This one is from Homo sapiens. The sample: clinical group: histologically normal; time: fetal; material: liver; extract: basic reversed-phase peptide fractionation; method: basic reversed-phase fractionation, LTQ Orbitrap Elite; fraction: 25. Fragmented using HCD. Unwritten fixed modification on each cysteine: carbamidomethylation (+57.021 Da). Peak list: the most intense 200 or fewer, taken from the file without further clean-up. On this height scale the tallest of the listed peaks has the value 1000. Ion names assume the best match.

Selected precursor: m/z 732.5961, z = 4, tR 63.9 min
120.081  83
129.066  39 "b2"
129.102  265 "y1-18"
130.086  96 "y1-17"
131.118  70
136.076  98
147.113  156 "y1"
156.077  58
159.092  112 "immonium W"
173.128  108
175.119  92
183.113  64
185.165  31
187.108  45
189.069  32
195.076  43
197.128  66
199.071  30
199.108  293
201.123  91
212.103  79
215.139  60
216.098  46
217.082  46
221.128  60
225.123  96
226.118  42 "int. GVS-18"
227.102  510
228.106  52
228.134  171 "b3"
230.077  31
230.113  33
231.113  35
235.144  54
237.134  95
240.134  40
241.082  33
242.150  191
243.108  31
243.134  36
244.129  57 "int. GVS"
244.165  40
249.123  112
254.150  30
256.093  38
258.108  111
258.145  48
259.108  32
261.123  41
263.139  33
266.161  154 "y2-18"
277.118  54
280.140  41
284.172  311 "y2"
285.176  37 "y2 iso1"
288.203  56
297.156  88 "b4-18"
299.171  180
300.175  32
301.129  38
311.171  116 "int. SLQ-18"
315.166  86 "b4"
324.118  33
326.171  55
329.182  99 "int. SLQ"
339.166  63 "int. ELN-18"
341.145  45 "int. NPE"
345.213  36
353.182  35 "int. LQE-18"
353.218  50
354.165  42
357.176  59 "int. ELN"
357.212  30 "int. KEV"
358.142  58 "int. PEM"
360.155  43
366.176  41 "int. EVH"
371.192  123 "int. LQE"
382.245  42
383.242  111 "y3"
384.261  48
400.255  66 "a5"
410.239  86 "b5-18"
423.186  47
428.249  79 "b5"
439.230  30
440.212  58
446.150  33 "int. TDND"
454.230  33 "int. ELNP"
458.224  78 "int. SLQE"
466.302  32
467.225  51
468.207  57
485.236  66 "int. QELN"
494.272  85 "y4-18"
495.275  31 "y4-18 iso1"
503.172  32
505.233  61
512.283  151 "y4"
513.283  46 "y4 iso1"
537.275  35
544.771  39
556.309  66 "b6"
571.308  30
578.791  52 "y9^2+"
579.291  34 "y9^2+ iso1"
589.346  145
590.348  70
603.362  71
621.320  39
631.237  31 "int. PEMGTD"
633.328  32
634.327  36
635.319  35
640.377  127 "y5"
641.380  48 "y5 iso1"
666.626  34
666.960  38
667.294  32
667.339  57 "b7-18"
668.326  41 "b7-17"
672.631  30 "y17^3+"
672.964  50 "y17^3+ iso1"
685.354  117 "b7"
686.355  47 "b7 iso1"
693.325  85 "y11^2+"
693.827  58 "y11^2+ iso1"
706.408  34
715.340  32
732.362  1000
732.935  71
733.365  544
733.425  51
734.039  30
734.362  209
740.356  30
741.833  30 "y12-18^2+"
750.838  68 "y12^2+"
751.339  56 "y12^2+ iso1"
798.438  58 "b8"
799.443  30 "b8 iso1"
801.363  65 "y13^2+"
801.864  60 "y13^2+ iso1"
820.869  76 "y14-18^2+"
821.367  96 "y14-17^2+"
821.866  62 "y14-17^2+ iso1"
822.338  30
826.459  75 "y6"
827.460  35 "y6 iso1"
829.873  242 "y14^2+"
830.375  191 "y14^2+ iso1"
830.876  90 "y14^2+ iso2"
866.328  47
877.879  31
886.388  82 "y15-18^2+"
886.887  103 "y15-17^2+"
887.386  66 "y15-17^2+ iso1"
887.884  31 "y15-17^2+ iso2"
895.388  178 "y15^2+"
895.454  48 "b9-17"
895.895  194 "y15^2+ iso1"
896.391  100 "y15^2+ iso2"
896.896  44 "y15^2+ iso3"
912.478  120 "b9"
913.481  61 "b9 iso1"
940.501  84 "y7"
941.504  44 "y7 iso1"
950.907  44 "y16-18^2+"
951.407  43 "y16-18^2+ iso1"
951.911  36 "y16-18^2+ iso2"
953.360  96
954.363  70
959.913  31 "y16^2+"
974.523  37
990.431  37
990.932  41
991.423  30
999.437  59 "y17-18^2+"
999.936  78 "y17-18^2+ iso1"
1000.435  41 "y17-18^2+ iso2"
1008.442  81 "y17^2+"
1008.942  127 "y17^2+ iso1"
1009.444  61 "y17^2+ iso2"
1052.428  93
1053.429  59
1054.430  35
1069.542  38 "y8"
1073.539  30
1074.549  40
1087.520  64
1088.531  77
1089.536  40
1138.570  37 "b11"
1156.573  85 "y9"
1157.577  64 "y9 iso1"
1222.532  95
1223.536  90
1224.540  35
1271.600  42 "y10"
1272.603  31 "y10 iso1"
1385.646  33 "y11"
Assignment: AGVSLQELNPEMGTDNDSENWKEVHK
Confidence: 99%
Modified residues: none; Explained intensity: 48%; Bonds covered: 24 of 25; Stretches of unproven order: A1-G2